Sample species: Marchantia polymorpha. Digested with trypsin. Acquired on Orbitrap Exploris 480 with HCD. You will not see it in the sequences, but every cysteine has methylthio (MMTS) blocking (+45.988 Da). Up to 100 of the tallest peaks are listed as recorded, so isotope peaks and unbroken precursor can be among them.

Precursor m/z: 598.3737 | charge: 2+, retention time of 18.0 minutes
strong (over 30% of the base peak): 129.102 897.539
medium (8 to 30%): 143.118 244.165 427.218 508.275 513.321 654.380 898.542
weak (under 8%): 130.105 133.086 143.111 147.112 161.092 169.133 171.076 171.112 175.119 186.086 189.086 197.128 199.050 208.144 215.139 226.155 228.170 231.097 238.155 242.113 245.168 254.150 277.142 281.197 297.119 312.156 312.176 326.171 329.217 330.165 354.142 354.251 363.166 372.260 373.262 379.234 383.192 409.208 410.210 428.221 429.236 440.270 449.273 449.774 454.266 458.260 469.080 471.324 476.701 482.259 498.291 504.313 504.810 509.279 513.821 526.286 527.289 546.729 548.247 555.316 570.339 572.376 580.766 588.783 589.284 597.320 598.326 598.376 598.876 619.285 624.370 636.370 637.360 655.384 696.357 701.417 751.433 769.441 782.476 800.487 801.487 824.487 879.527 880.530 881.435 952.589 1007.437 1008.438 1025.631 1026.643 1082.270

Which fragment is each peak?
147.112 y1 +K; 244.165 y2 +P; 372.260 y3 +K; 471.324 y4 +V; 572.376 y5 +T; 701.417 y6 +E; 800.487 y7 +V; 897.539 y8 +P; 449.273 y8++; 1025.631 y9 +K; 513.321 y9++; 171.112 b2 +AV; 624.370 b6; 824.487 b8 +TV; 952.589 b9 +K; 129.102 y1-H2O; 226.155 y2-H2O; 354.251 y3-H2O; 782.476 y7-H2O; 879.527 y8-H2O; 440.270 y8-H2O++; 504.313 y9-H2O++; 281.197 b3-H2O; 379.234 b4-NH3; 143.118 a2; 598.376 precursor++; 169.133 int(PV-CO); 197.128 int(PV); 228.170 int(VK); 231.097 int(ET); 312.156 int(VET-H2O); 326.171 int(PVE); 329.217 int(TVK); 330.165 int(VET); 427.218 int(PVET); 429.236 int(VETV); 454.266 int(KPVE); 458.260 int(ETVK); 526.286 int(PVETV); 654.380 int(PVETVK); 130.105 y1-H2O iso1; 245.168 y2 iso1; 373.262 y3 iso1; 428.221 int(PVET) iso1; 449.774 y8++ iso1; 513.821 y9++ iso1; 527.289 int(PVETV) iso1; 598.876 precursor++ iso1; 655.384 int(PVETVK) iso1; 801.487 y7 iso1; 880.530 y8-H2O iso1; 898.542 y8 iso1; 1026.643 y9 iso1

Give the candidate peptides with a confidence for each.
#1 AVKPVETVKPK (very strong, 99%)